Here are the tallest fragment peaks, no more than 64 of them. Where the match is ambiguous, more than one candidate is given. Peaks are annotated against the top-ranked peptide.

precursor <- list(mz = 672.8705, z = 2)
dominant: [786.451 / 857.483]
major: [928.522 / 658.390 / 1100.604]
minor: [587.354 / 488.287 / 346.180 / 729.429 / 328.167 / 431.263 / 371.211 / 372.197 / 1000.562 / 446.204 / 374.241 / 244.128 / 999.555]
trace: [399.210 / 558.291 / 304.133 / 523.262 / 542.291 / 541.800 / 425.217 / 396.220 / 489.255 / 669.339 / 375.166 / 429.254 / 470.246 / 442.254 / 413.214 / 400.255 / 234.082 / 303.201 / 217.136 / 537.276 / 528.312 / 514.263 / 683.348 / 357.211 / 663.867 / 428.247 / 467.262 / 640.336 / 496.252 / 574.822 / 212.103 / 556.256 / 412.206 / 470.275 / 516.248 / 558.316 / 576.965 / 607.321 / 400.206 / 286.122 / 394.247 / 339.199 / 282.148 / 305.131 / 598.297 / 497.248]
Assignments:
- 303.201: y3
- 374.241: y4
- 431.263: y5
- 488.287: y6
- 587.354: y7
- 658.390: y8
- 729.429: y9
- 786.451: y10
- 857.483: y11
- 429.254: y11++
- 928.522: y12
- 999.555: y13
- 1100.604: y14
- 346.180: b3
- 357.211: y4-NH3
- 541.800: y14-H2O++
- 542.291: y14-NH3++
- 607.321: y15-H2O++
- 328.167: b3-H2O
- 399.210: b4-H2O
- 470.246: b5-H2O
- 598.297: b7-H2O
- 669.339: b8-H2O
- 217.136: a2
- 663.867: p-H2O++
- 244.128: int TAA
- 286.122: int MTA-H2O
- 304.133: int MTA
- 1000.562: y13 iso1
Sequence: LMTAAAGAAVGGAGVK (confidence 0.99)
Monoisotopic mass: 1343.7231 Da; Precursor error: +2.5 ppm; Share of listed intensity explained: 73%; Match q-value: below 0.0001; Species: Caulobacter vibrioides; Measured neutral mass: 1343.726 Da; Residues the ladder does not order: L1-M2, G14-K16

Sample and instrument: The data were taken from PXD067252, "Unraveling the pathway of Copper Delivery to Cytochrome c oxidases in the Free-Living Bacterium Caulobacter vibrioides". This one is from Caulobacter vibrioides NA1000. Sample conditions: strain: NA1000; material: whole cells. Peptides were generated by digestion with trypsin. Source instrument: timsTOF Pro.